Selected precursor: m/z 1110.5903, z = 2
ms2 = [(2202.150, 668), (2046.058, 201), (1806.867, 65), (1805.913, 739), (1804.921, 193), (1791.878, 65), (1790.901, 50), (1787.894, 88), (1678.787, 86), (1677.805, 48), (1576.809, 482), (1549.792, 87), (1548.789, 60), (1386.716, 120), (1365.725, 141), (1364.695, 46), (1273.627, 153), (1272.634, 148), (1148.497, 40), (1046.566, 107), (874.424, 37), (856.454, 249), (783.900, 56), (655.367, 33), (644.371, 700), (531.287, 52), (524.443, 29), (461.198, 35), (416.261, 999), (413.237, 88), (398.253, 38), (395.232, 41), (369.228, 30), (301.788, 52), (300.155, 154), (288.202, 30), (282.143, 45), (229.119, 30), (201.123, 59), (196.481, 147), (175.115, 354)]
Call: EVALLEYIYNRPDIDQLR 0.99
Mods: none; Calculated mass: 2219.1586 Da; Mass error: +3.3 ppm; Matched intensity: 59%; Bond coverage: 10 of 17; Protein match: catechol O-methyltransferase (SMACR_03043, A0A8S8ZNT0); Position in protein: 27-44; Order not fixed by the main ion series: E1-V2, L5-E6, Y7-R11, P12-D13
Peak labels:
* 416.261 = y3
* 644.371 = y5
* 1576.809 = b13
* 856.454 = y7
* 2046.058 = b17
* 1804.921 = b15
* 300.155 = b3
* 1273.627 = y10-NH3 13C
* 1272.634 = y10-NH3
* 1787.894 = b15-NH3
* 413.237 = b4
* 1549.792 = y12-NH3 13C
* 1548.789 = y12-NH3
* 201.123 = a2
* 531.287 = y4
* 1790.901 = y14-NH3
* 1677.805 = y13-NH3
* 282.143 = b3-H2O
* 395.232 = b4-H2O
* 398.253 = y3-H2O
* 655.367 = b6
* 229.119 = b2
* 288.202 = y2

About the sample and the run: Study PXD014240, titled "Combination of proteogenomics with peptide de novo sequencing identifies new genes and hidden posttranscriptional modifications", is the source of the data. The biological material was derived from Sordaria macrospora. Sample conditions: strain: R19027 (wild type); genotype: wild type; genome: PRJNA391581; material: mycelium; time: 7 days; medium: BMM liquid medium; method: trypsin digestion, pH 8. enzyme=trypsin.